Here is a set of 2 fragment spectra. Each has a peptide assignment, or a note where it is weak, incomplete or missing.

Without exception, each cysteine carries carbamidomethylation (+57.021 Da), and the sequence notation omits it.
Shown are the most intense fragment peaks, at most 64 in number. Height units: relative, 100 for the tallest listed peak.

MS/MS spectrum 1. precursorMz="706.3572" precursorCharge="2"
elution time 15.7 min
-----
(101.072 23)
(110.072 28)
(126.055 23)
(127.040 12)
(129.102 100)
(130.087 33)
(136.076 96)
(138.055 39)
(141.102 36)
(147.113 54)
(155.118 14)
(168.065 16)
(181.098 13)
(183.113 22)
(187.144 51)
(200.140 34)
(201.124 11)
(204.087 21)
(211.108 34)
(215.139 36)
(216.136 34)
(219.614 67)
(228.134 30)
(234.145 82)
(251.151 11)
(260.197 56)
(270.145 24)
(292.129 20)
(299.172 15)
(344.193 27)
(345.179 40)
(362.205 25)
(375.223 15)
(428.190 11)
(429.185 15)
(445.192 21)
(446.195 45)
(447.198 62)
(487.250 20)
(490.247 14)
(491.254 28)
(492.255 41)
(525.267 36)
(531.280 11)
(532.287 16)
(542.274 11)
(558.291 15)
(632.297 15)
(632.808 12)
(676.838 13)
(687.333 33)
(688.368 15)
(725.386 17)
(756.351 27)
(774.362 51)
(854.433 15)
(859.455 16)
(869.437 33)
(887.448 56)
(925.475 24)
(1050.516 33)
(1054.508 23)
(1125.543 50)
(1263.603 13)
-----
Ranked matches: no reliable match

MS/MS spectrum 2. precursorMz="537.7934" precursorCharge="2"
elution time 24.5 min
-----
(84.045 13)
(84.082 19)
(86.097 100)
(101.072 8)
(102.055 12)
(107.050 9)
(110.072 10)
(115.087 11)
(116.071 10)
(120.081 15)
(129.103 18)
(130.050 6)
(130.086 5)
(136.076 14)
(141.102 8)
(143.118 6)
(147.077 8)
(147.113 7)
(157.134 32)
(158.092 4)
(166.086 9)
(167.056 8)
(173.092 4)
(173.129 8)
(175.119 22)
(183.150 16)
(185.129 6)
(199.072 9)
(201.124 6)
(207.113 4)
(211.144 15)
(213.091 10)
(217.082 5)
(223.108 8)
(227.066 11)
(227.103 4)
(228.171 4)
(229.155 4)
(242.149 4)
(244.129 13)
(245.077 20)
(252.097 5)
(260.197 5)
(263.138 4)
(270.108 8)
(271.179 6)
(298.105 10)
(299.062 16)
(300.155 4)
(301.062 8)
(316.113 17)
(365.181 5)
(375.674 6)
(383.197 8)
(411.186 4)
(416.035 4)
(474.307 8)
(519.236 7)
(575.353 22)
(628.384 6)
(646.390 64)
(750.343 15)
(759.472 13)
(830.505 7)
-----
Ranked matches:
* EDALASISRL, 0.35
* EDAALSISRL, 0.05
* something else, 0.60
The order of two neighbouring residues is in doubt.
Fragment matches (best match): 575.353 (y5); 646.390 (y6); 759.472 (y7); 830.505 (y8); 245.077 (b2); 316.113 (b3); 271.179 (y2-NH3); 628.384 (y6-H2O); 227.066 (b2-H2O); 298.105 (b3-H2O); 411.186 (b4-H2O); 102.055 (a1); 217.082 (a2); 300.155 (DAL internal); 84.045 (imm(E-H2O)); 86.097 (imm(L/I))

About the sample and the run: enzyme=trypsin. Mass spectrometer Q Exactive HF, fragmentation HCD.